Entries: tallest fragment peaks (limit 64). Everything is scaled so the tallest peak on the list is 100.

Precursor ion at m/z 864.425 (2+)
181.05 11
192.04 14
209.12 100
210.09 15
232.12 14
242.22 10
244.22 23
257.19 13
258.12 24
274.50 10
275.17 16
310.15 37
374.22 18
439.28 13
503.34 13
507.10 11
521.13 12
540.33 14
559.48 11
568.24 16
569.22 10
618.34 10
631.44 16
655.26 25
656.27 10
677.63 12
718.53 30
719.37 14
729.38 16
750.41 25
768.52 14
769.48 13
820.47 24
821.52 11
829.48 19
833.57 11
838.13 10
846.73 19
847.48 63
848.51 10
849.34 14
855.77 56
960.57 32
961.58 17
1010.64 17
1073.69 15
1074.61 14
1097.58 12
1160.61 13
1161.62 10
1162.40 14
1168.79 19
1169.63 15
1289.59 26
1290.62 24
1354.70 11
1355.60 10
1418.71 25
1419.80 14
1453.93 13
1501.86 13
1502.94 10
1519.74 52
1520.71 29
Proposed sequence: AHTEESILESGAEVQK
ID confidence: 99%
Molecular formula: C72H118N20O29
Intensity explained: 66%
Precursor neutral mass: 1726.835 Da
Annotated peaks:
181.05 11 a2
192.04 14 ?
209.12 100 b2
210.09 15 ?
232.12 14 ?
242.22 10 ?
244.22 23 ?
257.19 13 y2-H2O
258.12 24 y2-NH3
274.50 10 ?
275.17 16 y2
310.15 37 b3
374.22 18 y3
439.28 13 b4
503.34 13 y4
507.10 11 ?
521.13 12 ?
540.33 14 a5 or b10-H2O++
559.48 11 ?
568.24 16 b5
569.22 10 ?
618.34 10 ?
631.44 16 y6
655.26 25 b6
656.27 10 b6 13C
677.63 12 ?
718.53 30 y7
719.37 14 y7 13C
729.38 16 ?
750.41 25 b7-H2O
768.52 14 ?
769.48 13 ?
820.47 24 ?
821.52 11 ?
829.48 19 ?
833.57 11 ?
838.13 10 ?
846.73 19 ?
847.48 63 y8
848.51 10 y8 13C
849.34 14 ?
855.77 56 p-H2O++
960.57 32 y9
961.58 17 y9 13C
1010.64 17 ?
1073.69 15 y10
1074.61 14 ?
1097.58 12 b10
1160.61 13 y11
1161.62 10 y11 13C
1162.40 14 ?
1168.79 19 ?
1169.63 15 ?
1289.59 26 y12
1290.62 24 y12 13C
1354.70 11 b13
1355.60 10 b13 13C
1418.71 25 y13
1419.80 14 y13 13C
1453.93 13 ?
1501.86 13 ?
1502.94 10 ?
1519.74 52 y14
1520.71 29 y14 13C

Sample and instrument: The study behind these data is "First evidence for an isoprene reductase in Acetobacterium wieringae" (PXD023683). Sample details: organism: enrichment culture (Acetobacterium wieringae and Comamonas sp.); material: cells; medium: H2/bicarbonate minimal medium; treatment: isoprene; time: 10 days. The protein sample was treated with trypsin for digestion. For these measurements the instrument was Orbitrap Fusion Lumos and fragmentation was done by HCD. Low-resolution MS/MS; allow 0.5 m/z on fragment masses.